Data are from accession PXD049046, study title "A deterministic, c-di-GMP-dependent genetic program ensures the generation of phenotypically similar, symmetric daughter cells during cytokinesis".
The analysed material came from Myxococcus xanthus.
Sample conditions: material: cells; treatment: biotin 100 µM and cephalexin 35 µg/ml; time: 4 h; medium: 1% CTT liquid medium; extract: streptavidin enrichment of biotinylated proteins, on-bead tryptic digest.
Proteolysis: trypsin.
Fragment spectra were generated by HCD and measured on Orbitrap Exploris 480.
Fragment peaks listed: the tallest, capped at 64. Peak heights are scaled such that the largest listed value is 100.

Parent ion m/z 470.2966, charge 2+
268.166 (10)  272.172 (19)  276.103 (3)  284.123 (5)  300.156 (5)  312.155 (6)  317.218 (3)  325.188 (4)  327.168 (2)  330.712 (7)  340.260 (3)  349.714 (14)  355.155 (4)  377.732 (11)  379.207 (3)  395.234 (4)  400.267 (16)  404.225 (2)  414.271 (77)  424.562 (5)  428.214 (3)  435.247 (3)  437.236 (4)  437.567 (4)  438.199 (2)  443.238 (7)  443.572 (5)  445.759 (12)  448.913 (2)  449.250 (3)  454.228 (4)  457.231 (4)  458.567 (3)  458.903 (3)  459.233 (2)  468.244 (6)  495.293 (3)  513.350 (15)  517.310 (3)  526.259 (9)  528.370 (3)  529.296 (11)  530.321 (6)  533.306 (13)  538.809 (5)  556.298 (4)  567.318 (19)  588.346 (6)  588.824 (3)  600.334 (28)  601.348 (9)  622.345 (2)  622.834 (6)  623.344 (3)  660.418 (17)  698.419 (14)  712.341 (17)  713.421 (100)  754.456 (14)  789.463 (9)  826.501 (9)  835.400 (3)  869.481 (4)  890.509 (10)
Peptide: LILADPAVK (very high)
Modified residues: none
Formula: C44H78N10O12
Theoretical neutral mass: 938.5801 Da
Precursor error: -1.5 ppm
Intensity explained: 41%
Bonds covered: 6 of 8
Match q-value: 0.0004
Protein: Succinate--CoA ligase [ADP-forming] subunit beta (sucC, Q1D6I9)
Organism: Myxococcus xanthus
Order not fixed by the main ion series: A7-K9
Fragment annotation:
  268.166 internal PAV
  284.123 internal ADP
  300.156 internal LAD
  317.218 y3
  340.260 b3
  414.271 y4
  529.296 y5
  600.334 y6
  713.421 y7
  826.501 y8
Likely also present: M(+15.99)QGSVTEFLKPR (3+, m/z 470.25): y2 272.172, b2 276.103, y3 400.267, y4 513.350, y5 660.418, y6 789.463, y7 890.509